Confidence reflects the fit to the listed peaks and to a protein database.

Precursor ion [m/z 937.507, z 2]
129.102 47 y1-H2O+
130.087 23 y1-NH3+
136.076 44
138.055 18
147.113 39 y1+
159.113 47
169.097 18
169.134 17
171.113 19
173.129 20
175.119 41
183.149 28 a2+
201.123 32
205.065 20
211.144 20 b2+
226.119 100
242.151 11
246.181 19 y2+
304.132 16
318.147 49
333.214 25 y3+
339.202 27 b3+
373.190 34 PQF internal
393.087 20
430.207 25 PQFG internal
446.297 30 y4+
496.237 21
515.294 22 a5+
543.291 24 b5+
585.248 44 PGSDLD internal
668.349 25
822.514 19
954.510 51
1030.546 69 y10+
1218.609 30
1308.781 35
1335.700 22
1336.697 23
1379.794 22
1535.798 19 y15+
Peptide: LPQFGISTPGSDLDISVK
Conf.: 99%
Formula: C84H136N20O28; Calculated mass: 1872.9833 Da; Cleavages seen: 8 of 17; Precursor neutral mass: 1872.999 Da

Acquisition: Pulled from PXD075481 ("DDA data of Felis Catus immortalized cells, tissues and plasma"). Sample origin: Felis catus. Experimental condition: material: brain tissue; health: healthy. Peptides were generated by digestion with trypsin. Peptides were fragmented with HCD and the spectra were recorded on Q Exactive HF.